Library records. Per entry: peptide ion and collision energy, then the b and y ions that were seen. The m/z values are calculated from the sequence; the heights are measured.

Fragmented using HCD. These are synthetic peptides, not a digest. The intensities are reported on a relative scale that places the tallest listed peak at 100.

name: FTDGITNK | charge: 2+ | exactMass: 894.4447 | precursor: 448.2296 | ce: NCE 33
147.113 25 <y1>
249.123 24 <b2>
261.156 55 <y2>
362.203 100 <y3>
364.150 2 <b3>
421.172 4 <b4>
475.287 9 <y4>
532.309 60 <y5>
647.336 95 <y6>
748.384 69 <y7>

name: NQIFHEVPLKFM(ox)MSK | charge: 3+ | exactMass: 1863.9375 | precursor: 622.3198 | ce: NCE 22
147.113 4 <y1>
243.109 41 <b2>
356.193 22 <b3>
483.246 4 <b8++>
499.264 27 <y8++>
548.798 26 <y9++>
659.289 17 <y5>
681.849 18 <y11++>
755.383 70 <y12++>
769.363 10 <b6>
787.384 8 <y6>
811.925 100 <y13++>
868.431 20 <b7>
997.521 4 <y8>
1078.568 3 <b9>

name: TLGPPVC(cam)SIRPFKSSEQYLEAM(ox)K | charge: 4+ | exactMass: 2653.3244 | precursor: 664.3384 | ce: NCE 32
147.113 19 <y1>
215.139 70 <b2>
272.160 13 <b3>
294.148 14 <y2>
365.185 17 <y3>
494.228 11 <y4>
586.307 4 <b16+++>
607.312 5 <y5>
697.340 6 <y17+++>
762.713 83 <y19+++>
770.375 11 <y6>
795.064 59 <y20+++>
814.071 71 <y21+++>
865.433 5 <y14++>
898.434 8 <y7>
965.491 12 <y16++>
1024.517 4 <b18++>
1045.506 34 <y17++>
1095.040 8 <y18++>
1114.509 6 <y9>
1143.567 100 <y19++>

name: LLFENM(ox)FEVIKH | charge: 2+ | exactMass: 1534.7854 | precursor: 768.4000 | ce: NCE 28
156.077 97 <y1>
227.175 58 <b2>
284.172 34 <y2>
374.244 11 <b3>
397.256 20 <y3>
460.239 1 <y7++>
496.324 13 <y4>
503.286 6 <b4>
517.260 12 <y8++>
581.782 11 <y9++>
617.329 2 <b5>
625.367 10 <y5>
655.316 100 <y10++>
711.858 25 <y11++>
764.365 4 <b6>
772.435 15 <y6>
911.433 3 <b7>
919.471 8 <y7>
1033.514 25 <y8>
1040.476 6 <b8>
1139.544 11 <b9>
1162.556 22 <y9>
1252.628 7 <b10>
1309.625 34 <y10>
1380.723 1 <b11>
1422.709 2 <y11>

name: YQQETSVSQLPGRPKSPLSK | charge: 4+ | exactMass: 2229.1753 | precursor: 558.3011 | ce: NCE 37
147.113 12 <y1>
234.145 18 <y2>
292.129 15 <b2>
347.229 2 <y3>
356.217 7 <y10+++>
420.188 8 <b3>
444.282 9 <y4>
485.296 3 <y9++>
531.314 5 <y5>
533.822 100 <y10++>
549.230 8 <b4>
590.364 26 <y11++>
650.278 2 <b5>
654.393 10 <y12++>
697.909 43 <y13++>
737.310 7 <b6>
747.444 6 <y14++>
756.461 5 <y7>
790.960 4 <y15++>
836.378 1 <b7>
841.483 4 <y16++>
906.005 1 <y17++>
969.584 2 <y9>
1066.637 21 <y10>
1179.721 3 <y11>

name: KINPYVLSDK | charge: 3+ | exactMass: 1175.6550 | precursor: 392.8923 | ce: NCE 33
147.113 100 <y1>
242.186 12 <b2>
262.140 22 <y2>
349.172 45 <y3>
356.229 25 <b3>
453.282 20 <b4>
462.256 33 <y4>
561.324 21 <y5>
616.345 7 <b5>
715.414 2 <b6>
724.388 1 <y6>

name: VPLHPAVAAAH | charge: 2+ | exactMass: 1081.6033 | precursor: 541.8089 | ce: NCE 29
156.077 78 <y1>
197.128 16 <b2>
227.114 15 <y2>
298.151 8 <y3>
310.213 5 <b3>
318.677 5 <y7++>
369.188 7 <y4>
387.206 38 <y8++>
393.237 1 <b8++>
443.748 5 <y9++>
447.271 46 <b4>
468.257 4 <y5>
492.275 69 <y10++>
539.294 6 <y6>
615.361 4 <b6>
636.346 100 <y7>
714.430 4 <b7>
773.405 15 <y8>
785.467 4 <b8>
856.504 10 <b9>
886.489 10 <y9>
927.541 27 <b10>
983.542 3 <y10>

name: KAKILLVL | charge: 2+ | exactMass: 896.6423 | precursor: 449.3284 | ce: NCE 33
132.102 56 <y1>
200.139 8 <b2>
221.163 1 <b4++>
231.170 51 <y2>
277.705 5 <b5++>
328.234 16 <b3>
334.247 17 <b6++>
344.254 1 <y3>
383.781 7 <b7++>
441.318 26 <b4>
457.338 1 <y4>
554.402 53 <b5>
667.487 100 <b6>
698.517 2 <y6>
766.555 28 <b7>
769.555 2 <y7>

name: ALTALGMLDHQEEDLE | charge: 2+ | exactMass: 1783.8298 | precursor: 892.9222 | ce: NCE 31
148.060 55 <y1>
185.128 76 <b2>
286.176 91 <b3>
357.213 100 <b4>
470.297 42 <b5>
527.319 14 <b6>
564.246 10 <y9++>
658.359 18 <b7>
762.854 15 <b14++>
899.374 22 <y7>
1014.401 27 <y8>
1023.529 13 <b10>
1127.485 23 <y9>
1151.588 15 <b11>
1258.526 26 <y10>
1280.630 20 <b12>
1315.547 93 <y11>
1409.673 25 <b13>
1428.631 35 <y12>
1499.668 13 <y13>
1524.700 61 <b14>
1600.716 12 <y14>

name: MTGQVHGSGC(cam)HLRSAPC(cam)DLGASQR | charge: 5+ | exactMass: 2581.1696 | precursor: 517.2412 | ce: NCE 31
175.119 3 <y1>
233.095 4 <b2>
303.178 1 <y2>
316.180 2 <y6++>
390.210 16 <y3>
418.175 1 <b4>
461.247 13 <y4>
518.268 100 <y5>
527.245 4 <b15+++>
559.596 1 <b16+++>
581.269 1 <y11++>
612.940 2 <b17+++>
631.352 6 <y6>
651.282 17 <b18+++>
654.303 2 <b6>
689.318 2 <y19+++>
746.379 5 <y7>
790.364 4 <b15++>
976.420 2 <b18++>